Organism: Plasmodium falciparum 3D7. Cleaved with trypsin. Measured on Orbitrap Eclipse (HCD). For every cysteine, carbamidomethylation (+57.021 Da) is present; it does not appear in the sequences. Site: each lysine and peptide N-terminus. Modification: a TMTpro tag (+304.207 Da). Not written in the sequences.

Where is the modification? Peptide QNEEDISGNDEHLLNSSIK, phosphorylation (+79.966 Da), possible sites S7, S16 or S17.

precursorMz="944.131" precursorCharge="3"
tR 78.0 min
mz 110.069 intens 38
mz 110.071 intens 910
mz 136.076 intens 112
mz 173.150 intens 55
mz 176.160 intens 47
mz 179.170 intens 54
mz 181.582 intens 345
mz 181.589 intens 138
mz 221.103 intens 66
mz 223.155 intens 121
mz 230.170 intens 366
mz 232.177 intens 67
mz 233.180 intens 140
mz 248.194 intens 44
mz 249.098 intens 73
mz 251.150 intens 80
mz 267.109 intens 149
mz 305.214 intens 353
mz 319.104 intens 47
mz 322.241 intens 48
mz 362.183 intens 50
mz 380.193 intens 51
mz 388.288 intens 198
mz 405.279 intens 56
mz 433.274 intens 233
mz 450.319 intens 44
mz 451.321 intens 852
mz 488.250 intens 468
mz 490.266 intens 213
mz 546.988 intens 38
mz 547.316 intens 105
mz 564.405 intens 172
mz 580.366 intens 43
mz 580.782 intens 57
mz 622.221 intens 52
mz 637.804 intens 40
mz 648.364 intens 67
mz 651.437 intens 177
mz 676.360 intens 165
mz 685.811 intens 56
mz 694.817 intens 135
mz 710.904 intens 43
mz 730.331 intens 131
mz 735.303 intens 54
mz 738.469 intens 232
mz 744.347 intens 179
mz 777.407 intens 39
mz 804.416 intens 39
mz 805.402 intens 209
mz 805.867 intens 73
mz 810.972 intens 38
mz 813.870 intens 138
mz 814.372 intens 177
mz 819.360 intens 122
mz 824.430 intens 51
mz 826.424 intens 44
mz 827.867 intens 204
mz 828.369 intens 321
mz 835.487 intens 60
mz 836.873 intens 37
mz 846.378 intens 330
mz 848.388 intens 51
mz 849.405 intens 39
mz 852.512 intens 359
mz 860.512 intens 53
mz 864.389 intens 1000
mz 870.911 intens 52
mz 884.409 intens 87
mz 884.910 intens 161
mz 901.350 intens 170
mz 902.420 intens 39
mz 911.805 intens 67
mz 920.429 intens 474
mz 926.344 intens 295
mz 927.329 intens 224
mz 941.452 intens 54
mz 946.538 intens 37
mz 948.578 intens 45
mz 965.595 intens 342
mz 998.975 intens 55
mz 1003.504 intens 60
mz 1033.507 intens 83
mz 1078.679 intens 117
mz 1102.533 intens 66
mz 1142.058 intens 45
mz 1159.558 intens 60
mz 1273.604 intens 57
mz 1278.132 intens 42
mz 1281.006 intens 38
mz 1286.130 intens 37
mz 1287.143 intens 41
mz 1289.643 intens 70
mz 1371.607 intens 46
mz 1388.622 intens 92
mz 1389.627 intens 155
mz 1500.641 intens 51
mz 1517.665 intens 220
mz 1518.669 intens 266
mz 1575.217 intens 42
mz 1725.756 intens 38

The modification is located at S7, i.e. QNEEDIS(ph)GNDEHLLNSSIK. Evidence: y4 at 738.469, y5 at 852.512 and y6 at 965.595. Fits S7. Does not fit S16. The fragment evidence, y4 at 738.469, y5 at 852.512 and y6 at 965.595, agrees with S7 but not with S17.

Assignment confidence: 99%
Annotated peaks:
110.071	Imm-H
451.321	y1
920.429	b5
852.512	y5
305.214	whole tag
965.595	y6
828.369	b12-H3PO4(2+)+i
1518.669	b11-H3PO4+i
433.274	b1
738.469	y4
1517.665	b11-H3PO4
805.402	b4
827.867	b12-H3PO4(2+)
651.437	y3
564.405	y2
676.360	b3
884.910	b13-H3PO4(2+)+i
1389.627	b10-H3PO4+i
1078.679	y7
547.316	b2
1388.622	b10-H3PO4
884.409	b13-H3PO4(2+)
1033.507	b6
648.364	a3
1102.533	b7-H3PO4
1159.558	b8-H3PO4
835.487	y5-NH3
1273.604	b9-H3PO4
405.279	a1
380.193	internal EHL
362.183	internal EHL-H2O
948.578	y6-NH3
777.407	a4
902.420	b5-H2O